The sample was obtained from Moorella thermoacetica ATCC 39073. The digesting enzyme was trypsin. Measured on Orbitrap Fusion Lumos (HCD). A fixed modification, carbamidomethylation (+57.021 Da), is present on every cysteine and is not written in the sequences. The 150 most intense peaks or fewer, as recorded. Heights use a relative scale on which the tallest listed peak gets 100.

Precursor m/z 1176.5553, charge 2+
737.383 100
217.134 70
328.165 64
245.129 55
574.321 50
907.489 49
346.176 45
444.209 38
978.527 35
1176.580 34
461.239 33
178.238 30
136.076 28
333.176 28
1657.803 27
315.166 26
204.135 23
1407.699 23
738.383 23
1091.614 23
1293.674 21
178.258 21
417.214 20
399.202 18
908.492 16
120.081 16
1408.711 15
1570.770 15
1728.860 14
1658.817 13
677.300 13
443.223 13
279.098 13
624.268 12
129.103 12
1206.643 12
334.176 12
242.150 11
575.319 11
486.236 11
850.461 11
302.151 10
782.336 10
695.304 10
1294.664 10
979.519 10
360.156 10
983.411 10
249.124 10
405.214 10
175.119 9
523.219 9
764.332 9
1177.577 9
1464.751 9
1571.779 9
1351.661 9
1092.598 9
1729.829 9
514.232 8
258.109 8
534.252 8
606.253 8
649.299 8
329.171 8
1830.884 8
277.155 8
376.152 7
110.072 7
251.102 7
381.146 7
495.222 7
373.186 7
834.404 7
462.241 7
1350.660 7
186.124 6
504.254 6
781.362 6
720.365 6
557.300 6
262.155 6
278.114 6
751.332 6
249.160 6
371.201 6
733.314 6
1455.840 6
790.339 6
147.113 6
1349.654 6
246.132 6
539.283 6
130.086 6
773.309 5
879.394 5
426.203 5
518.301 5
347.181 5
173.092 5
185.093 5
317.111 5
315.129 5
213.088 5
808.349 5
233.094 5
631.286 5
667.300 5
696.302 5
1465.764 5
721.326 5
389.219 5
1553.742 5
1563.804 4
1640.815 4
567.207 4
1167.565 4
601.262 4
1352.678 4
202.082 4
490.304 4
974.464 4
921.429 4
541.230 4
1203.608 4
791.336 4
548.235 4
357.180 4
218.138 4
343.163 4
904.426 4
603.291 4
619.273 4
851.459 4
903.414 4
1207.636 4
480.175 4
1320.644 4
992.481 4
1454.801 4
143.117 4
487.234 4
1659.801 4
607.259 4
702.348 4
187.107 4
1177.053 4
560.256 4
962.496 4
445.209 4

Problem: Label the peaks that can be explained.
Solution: 147.11 is y1 | 204.14 is y2 | 333.18 is y3 | 461.24 is y4 | 574.32 is y5 | 737.38 is y6 | 850.46 is y7 | 907.49 is y8 | 978.53 is y9 | 1091.61 is y10 | 1206.64 is y11 | 1293.67 is y12 | 1407.70 is y13 | 1570.77 is y14 | 1657.80 is y15 | 1728.86 is y16 | 279.10 is b2 | 376.15 is b3 | 523.22 is b4 | 624.27 is b5 | 695.30 is b6 | 782.34 is b7 | 129.10 is y1-18 | 130.09 is y1-17 | 186.12 is y2-18 | 187.11 is y2-17 | 315.17 is y3-18 | 443.22 is y4-18 | 444.21 is y4-17 | 557.30 is y5-17 | 720.37 is y6-17 | 1553.74 is y14-17 | 606.25 is b5-18 | 677.30 is b6-18 | 764.33 is b7-18 | 251.10 is a2 | 495.22 is a4 | 1167.57 is prec-18(2+) | 173.09 is internal TA | 185.09 is internal DP-28 | 202.08 is internal NS | 213.09 is internal DP | 217.13 is internal PF-28 | 242.15 is internal LQ | 245.13 is internal PF | 249.12 is internal FT | 249.16 is internal IY-28 | 258.11 is internal QE | 277.16 is internal IY | 278.11 is internal YN | 315.13 is internal QEG | 317.11 is internal NSD | 328.17 is internal PFT-18 | 334.18 is internal GIY | 346.18 is internal PFT | 357.18 is internal DLAG | 360.16 is internal DPF | 405.21 is internal YLQ | 417.21 is internal PFTA | 480.18 is internal YNSD | 518.30 is internal IYLQ | 534.25 is internal YLQE | 120.08 is imm(F) | 136.08 is imm(Y) | 218.14 is internal PF-28 M+1 | 246.13 is internal PF M+1 | 329.17 is internal PFT-18 M+1 | 347.18 is internal PFT M+1 | 445.21 is y4-17 M+1 | 462.24 is y4 M+1 | 575.32 is y5 M+1 | 607.26 is b5-18 M+1 | 696.30 is b6 M+1 | 738.38 is y6 M+1 | 851.46 is y7 M+1 | 908.49 is y8 M+1 | 1207.64 is y11 M+1 | 1408.71 is y13 M+1 | 1571.78 is y14 M+1 | 1658.82 is y15 M+1

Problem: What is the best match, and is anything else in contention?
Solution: YDPFTASYNSDLAGIYLQEGK
Confidence: 99%